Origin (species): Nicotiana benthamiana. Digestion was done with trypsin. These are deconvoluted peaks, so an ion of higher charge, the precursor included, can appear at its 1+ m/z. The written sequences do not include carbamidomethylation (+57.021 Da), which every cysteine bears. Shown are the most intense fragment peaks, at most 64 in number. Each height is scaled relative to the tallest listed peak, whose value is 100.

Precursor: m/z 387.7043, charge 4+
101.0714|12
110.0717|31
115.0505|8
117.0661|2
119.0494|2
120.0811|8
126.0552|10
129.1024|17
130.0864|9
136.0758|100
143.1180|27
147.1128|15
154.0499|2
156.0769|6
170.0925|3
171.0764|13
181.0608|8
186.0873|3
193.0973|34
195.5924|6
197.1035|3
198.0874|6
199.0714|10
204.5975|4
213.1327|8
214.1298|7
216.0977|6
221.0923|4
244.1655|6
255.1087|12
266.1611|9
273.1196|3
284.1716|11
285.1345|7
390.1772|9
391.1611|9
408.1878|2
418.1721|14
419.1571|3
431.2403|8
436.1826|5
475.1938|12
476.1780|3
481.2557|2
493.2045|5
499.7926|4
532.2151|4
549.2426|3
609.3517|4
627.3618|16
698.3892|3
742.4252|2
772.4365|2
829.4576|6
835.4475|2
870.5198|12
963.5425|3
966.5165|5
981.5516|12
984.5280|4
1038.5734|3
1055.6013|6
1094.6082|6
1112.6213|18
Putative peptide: QSGYGGQTKPIFHK
Posterior probability: 99%
Not ruled out: nothing close
Formula: C70H106N20O20
Theoretical neutral mass: 1546.7892 Da
Precursor error: -0.7 ppm
Backbone bonds with an ion: 9 of 13
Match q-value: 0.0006
Source protein: 60S ribosomal protein L44-like (LOC104219623, A0A1U7VKU7)
Stretches of unproven order: Q1-S2, T8-I11
Fragment ions:
101.0714|12 a1
110.0717|31 imm H
115.0505|8 int GG
117.0661|2 unassigned
119.0494|2 unassigned
120.0811|8 imm F
126.0552|10 unassigned
129.1024|17 y1-H2O
130.0864|9 y1-NH3
136.0758|100 imm Y
143.1180|27 unassigned
147.1128|15 y1
154.0499|2 unassigned
156.0769|6 unassigned
170.0925|3 unassigned
171.0764|13 unassigned
181.0608|8 unassigned
186.0873|3 int GQ
193.0973|34 int GY-CO
195.5924|6 unassigned
197.1035|3 unassigned
198.0874|6 b2-H2O
199.0714|10 b2-NH3
204.5975|4 unassigned
213.1327|8 unassigned
214.1298|7 unassigned
216.0977|6 b2
221.0923|4 int GY
244.1655|6 unassigned
255.1087|12 b3-H2O
266.1611|9 y2-H2O
273.1196|3 b3
284.1716|11 y2
285.1345|7 int FH
390.1772|9 unassigned
391.1611|9 unassigned
408.1878|2 a4
418.1721|14 b4-H2O
419.1571|3 b4-NH3
431.2403|8 y3
436.1826|5 b4
475.1938|12 b5-H2O
476.1780|3 b5-NH3
481.2557|2 unassigned
493.2045|5 b5
499.7926|4 y8(2+)
532.2151|4 b6-H2O
549.2426|3 unassigned
609.3517|4 unassigned
627.3618|16 unassigned
698.3892|3 unassigned
742.4252|2 unassigned
772.4365|2 unassigned
829.4576|6 unassigned
835.4475|2 unassigned
870.5198|12 y7
963.5425|3 unassigned
966.5165|5 unassigned
981.5516|12 y8-NH3
984.5280|4 unassigned
1038.5734|3 y9-NH3
1055.6013|6 y9
1094.6082|6 y10-H2O
1112.6213|18 y10